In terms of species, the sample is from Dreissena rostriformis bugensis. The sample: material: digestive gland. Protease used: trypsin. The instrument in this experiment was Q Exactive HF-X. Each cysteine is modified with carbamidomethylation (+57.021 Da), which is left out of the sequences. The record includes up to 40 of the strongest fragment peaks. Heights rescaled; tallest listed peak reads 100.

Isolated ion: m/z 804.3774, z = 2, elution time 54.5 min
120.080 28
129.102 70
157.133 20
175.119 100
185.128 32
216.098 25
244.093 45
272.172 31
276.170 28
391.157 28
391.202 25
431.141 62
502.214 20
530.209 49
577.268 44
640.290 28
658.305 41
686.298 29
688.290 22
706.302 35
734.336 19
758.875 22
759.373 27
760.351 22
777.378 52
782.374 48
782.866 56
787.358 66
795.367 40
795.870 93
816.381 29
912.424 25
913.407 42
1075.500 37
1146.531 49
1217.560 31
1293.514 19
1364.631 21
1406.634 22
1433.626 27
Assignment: KDFALDPDENR(+0.98)MR (uncertain)
Measured neutral mass: 1606.740 Da
Peak assignments: y1 at 175.119, y9 at 1146.531, y10 at 1217.560, y11 at 1364.631, b3 at 391.202, b12 at 1433.626, parent-H2O^2+ at 795.367, parent-NH3^2+ at 795.870, imm. F at 120.080